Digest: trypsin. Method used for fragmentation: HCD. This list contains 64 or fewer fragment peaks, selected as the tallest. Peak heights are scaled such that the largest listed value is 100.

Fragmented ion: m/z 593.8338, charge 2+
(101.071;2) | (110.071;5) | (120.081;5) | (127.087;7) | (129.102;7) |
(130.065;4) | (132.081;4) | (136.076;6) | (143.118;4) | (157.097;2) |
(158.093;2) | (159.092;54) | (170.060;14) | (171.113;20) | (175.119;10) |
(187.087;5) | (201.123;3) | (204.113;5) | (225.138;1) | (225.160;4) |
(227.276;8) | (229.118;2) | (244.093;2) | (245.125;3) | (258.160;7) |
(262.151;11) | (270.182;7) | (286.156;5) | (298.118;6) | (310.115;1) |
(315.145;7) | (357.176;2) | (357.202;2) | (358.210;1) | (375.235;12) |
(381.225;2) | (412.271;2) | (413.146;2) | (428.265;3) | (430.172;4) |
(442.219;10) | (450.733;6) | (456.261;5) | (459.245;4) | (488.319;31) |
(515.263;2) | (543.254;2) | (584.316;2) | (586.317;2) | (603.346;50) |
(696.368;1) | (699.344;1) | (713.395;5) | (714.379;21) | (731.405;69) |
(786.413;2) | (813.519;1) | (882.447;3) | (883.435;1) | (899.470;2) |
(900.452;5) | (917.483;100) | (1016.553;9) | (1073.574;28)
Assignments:
175.12,y1 +R
262.15,y2 +S
375.24,y3 +L
488.32,y4 +I
603.35,y5 +D
731.41,y6 +Q
917.48,y7 +W
459.25,y7++
1016.55,y8 +V
1073.57,y9 +G
171.11,b2 +LG
270.18,b3 +V
456.26,b4 +W
584.32,b5 +Q
699.34,b6 +D
158.09,y1-NH3
245.13,y2-NH3
358.21,y3-NH3
586.32,y5-NH3
713.40,y6-H2O
714.38,y6-NH3
357.20,y6-H2O++
899.47,y7-H2O
900.45,y7-NH3
450.73,y7-NH3++
143.12,a2
428.27,a4
129.10,GV-CO internal
157.10,GV internal
201.12,LS internal
229.12,DI internal
244.09,QD internal
258.16,VW-CO internal
286.16,VW internal
315.15,WQ internal
357.18,QDI internal
430.17,WQD internal
543.25,WQDI internal
101.07,immonium Q
159.09,immonium W
ID: LGVWQDILSR 99%
PTMs: none; Formula: C54H87N15O15; Error: +2.1 ppm